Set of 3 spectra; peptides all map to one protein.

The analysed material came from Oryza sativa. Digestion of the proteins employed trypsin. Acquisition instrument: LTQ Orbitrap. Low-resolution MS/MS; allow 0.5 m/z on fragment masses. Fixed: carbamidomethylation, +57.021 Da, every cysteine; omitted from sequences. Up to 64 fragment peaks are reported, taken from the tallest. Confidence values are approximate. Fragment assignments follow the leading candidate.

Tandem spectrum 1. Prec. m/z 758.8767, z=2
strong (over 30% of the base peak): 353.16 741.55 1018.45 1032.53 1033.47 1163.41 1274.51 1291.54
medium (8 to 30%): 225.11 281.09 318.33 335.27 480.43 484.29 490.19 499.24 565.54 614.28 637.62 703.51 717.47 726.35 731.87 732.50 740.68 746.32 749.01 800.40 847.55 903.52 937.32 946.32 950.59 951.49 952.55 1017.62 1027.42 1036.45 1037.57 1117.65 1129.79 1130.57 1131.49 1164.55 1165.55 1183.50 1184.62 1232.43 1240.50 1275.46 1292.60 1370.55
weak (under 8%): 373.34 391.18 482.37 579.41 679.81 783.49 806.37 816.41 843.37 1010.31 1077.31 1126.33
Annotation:
  391.18 y3 +EDK
  490.19 y4 +V
  717.47 y6 +NI
  816.41 y7 +V
  903.52 y8 +S
  1018.45 y9 +D
  1117.65 y10 +V
  1232.43 y11 +D
  499.24 b5
  614.28 b6 +D
  800.40 b8 +SV
  1027.42 b10 +NI
  1126.33 b11 +V
  1370.55 b13 +ED
  482.37 b5-NH3
  783.49 b8-NH3
  1010.31 b10-NH3
Sequences that fit:
- GNLDVDSVNIVEDK: very strong

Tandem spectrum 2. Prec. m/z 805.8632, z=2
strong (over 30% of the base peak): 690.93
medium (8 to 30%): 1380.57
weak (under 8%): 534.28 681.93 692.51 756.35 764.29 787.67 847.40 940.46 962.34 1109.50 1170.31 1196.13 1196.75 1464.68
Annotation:
  847.40 y7
  962.34 y8 +D
  1109.50 y9 +F
  1380.57 y12 +PSS
  690.93 y12^2+
  764.29 b7
  1464.68 b13
  681.93 y12-H2O^2+
Sequences that fit:
- VMPSSFDGSFDFFK: very strong

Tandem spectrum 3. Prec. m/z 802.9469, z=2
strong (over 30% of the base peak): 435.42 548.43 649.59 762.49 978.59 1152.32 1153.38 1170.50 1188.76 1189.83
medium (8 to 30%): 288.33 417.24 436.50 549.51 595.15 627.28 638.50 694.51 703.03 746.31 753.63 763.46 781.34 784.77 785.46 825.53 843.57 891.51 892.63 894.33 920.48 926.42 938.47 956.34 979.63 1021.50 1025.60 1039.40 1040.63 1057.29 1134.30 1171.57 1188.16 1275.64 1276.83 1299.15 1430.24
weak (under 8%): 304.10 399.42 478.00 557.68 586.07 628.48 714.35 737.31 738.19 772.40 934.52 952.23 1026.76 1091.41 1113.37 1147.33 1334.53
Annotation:
  288.33 y2 +LR
  435.42 y3 +F
  548.43 y4 +I
  649.59 y5 +T
  762.49 y6 +L
  891.51 y7 +E
  978.59 y8 +S
  1188.76 y10 +PL
  595.15 y10^2+
  1275.64 y11 +S
  638.50 y11^2+
  703.03 y12^2+ +E
  417.24 b4
  627.28 b6 +PL
  714.35 b7 +S
  843.57 b8 +E
  938.47 b9-H2O
  436.50 y3 isotope
  549.51 y4 isotope
  763.46 y6 isotope
  892.63 y7 isotope
  979.63 y8 isotope
  1189.83 y10 isotope
Sequences that fit:
- ISESPLSELTIFLR: very strong

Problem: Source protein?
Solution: OSJNBa0053K19.25 protein (OsJ_16233, Q7XPP8).